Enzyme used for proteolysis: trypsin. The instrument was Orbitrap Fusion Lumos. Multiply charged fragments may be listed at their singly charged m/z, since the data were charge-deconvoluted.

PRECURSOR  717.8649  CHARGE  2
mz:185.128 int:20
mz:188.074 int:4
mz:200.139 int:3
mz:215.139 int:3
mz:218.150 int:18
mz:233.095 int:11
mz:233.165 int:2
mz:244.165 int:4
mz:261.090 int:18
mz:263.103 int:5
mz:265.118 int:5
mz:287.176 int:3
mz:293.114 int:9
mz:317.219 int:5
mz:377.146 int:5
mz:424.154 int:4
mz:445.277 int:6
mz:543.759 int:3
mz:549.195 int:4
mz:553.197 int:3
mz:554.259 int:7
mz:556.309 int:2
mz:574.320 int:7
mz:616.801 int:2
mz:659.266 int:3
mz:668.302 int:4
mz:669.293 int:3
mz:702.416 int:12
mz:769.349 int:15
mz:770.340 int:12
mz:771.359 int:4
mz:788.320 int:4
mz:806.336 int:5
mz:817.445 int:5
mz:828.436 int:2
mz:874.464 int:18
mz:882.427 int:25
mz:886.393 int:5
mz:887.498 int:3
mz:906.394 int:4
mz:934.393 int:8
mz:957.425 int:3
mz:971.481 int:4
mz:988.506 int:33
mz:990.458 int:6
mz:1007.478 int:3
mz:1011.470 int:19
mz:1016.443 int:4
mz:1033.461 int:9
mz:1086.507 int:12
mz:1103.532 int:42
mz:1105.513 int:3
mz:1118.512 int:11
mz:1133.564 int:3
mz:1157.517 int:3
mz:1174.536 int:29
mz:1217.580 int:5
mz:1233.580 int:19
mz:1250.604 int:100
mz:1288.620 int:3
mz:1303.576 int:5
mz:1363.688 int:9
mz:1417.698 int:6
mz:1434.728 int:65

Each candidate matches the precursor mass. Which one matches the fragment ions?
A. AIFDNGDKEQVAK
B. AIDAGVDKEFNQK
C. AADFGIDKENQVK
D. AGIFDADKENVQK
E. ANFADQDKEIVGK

Option A.

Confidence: 0.99
Fragment ions: {"185.128": "b2", "200.139": "y2-H2O", "218.150": "y2", "263.103": "int FD", "317.219": "y3", "377.146": "int FDN", "445.277": "y4", "543.759": "y10-NH3^2+", "556.309": "y5-H2O", "574.320": "y5", "616.801": "y11-H2O^2+", "702.416": "y6", "817.445": "y7", "874.464": "y8", "971.481": "y9-NH3", "988.506": "y9", "990.458": "b9", "1086.507": "y10-NH3", "1103.532": "y10", "1118.512": "b10", "1217.580": "b11", "1233.580": "y11-NH3", "1250.604": "y11", "1288.620": "b12", "1363.688": "y12", "1434.728": "p"}